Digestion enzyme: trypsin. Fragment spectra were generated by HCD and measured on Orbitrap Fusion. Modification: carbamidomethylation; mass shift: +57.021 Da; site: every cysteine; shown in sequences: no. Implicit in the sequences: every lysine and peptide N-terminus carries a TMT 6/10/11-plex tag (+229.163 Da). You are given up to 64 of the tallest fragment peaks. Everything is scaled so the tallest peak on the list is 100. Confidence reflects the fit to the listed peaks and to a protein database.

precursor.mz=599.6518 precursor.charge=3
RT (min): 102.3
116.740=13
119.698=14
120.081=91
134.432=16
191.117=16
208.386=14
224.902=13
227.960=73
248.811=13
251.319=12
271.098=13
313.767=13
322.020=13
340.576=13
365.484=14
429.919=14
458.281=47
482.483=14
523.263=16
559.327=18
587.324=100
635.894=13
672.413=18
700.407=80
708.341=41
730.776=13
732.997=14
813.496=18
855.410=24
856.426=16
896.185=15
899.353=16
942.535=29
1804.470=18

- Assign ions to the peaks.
  y4 523.263
y6 +AN 708.341
y7 +F 855.410
b2 +LD 458.281
b3 +E 587.324
b4 +I 700.407
b5 +L 813.496
b6 +E 942.535
a3 559.327
a4 672.413
F immonium 120.081

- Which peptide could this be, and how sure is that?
  LDEILEFANSNFR - confident, 99%